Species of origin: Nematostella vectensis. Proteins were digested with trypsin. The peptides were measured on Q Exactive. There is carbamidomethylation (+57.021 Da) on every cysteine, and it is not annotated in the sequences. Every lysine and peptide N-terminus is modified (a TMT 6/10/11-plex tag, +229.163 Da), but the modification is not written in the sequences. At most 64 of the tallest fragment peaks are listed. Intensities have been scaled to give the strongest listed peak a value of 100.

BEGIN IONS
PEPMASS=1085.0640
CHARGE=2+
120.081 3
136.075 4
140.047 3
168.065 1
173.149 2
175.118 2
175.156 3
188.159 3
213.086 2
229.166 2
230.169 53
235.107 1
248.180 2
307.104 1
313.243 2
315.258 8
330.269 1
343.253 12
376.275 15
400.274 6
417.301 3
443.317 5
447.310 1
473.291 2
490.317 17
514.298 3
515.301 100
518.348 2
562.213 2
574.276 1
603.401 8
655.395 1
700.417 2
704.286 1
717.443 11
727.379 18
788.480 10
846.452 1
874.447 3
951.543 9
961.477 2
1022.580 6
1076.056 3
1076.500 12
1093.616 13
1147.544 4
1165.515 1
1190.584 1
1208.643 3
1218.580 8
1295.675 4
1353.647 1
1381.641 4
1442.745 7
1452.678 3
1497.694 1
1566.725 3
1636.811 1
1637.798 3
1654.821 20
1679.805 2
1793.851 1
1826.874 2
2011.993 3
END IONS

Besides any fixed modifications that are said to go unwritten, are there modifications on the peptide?
No, none to report.

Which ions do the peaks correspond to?
mz,ion
376.275,y1 +K
490.317,y2 +N
603.401,y3 +I
717.443,y4 +N
788.480,y5 +A
951.543,y6 +Y
1022.580,y7 +A
1093.616,y8 +A
1208.643,y9 +D
1295.675,y10 +S
1442.745,y11 +F
1654.821,y13 +PD
1826.874,y15 +GD
343.253,b1 +L
400.274,b2 +G
515.301,b3 +D
727.379,b5 +PD
874.447,b6 +F
961.477,b7 +S
1076.500,b8 +D
1147.544,b9 +A
1218.580,b10 +A
1381.641,b11 +Y
1452.678,b12 +A
1566.725,b13 +N
1679.805,b14 +I
1793.851,b15 +N
473.291,y2-NH3
700.417,y4-NH3
1636.811,y13-H2O
1637.798,y13-NH3
315.258,a1
846.452,a6
1190.584,a10
1353.647,a11
1076.056,prec-H2O^2+
213.086,int(DP)
235.107,int(FS)
562.213,int(PDFSD)
120.081,immonium F
136.075,immonium Y
230.169,tag ion

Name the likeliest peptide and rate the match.
* LGDPDFSDAAYANINK - 99%